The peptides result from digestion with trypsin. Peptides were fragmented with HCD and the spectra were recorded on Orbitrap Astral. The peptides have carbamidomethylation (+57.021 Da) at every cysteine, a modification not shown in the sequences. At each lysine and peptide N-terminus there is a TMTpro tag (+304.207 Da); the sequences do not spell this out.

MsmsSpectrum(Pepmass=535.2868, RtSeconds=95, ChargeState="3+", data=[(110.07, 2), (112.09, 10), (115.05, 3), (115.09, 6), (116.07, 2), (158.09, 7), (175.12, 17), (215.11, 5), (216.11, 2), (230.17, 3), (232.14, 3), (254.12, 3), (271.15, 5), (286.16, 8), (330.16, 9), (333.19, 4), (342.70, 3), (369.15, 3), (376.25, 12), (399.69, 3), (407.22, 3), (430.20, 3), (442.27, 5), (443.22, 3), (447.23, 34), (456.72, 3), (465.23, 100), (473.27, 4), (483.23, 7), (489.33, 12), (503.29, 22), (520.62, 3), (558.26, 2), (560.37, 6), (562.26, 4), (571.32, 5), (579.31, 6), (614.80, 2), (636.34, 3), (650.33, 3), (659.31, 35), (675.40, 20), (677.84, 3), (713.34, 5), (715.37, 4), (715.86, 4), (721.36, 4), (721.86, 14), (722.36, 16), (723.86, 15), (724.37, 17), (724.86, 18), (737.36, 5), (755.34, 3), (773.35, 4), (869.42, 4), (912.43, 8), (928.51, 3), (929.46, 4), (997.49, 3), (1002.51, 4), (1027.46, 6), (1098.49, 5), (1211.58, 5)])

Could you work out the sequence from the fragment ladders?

The precursor ion (m/z 535.2868, charge 3+) has a neutral mass of 1602.839 Da.

y ions, from the C-terminus, starting at water plus a proton (19.018):
y1 175.12: +156.10 = R
y2 232.14: +57.02 = G
y3 333.19: +101.05 = T
y4 447.23: +114.04 = N
y5 562.26: +115.03 = D
y6 659.31: +97.05 = P
y ion 929.46: +270.15 = a mass that would fit N + R
Remaining mass between the last y ion and MH+: 674.39 = an unresolved gap

From a start of one proton (1.007), the b ions read from the N-terminal end:
b1 376.25: +375.24 = A with the terminal +304.21
b2 489.33: +113.08 = L/I
b3 560.37: +71.04 = A
b4 675.40: +115.03 = D

Reading, N- to C-terminus: ALAD<270.15>PDNTGR (unresolved stretches are given as masses). L stands for leucine or isoleucine, which have the same mass.

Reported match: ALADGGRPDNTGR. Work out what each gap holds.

270.15 Da is GGR, whose residues add up to 270.144.
The peptide's calculated mass is 1602.840 Da.

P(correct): 0.99
Annotation: imm(R-17) at 112.09, int GG at 115.05, y1-17 at 158.09, y1 at 175.12, y2-17 at 215.11, y2 at 232.14, int GGR at 271.15, y6(2+) at 330.16, y3 at 333.19, b1 at 376.25, y7-17(2+) at 399.69, y4-17 at 430.20, y4 at 447.23, y9-17(2+) at 456.72, y9(2+) at 465.23, b7(2+) at 473.27, int RPDN at 483.23, b2 at 489.33, y11(2+) at 558.26, b3 at 560.37, y5 at 562.26, b9(2+) at 579.31, y12(2+) at 614.80, b10(2+) at 636.34, y6 at 659.31, b4 at 675.40, b12(2+) at 715.37, y9-17 at 912.43, b7-17 at 928.51, y9 at 929.46, y10-17 at 1027.46, y11-17 at 1098.49, y12-17 at 1211.58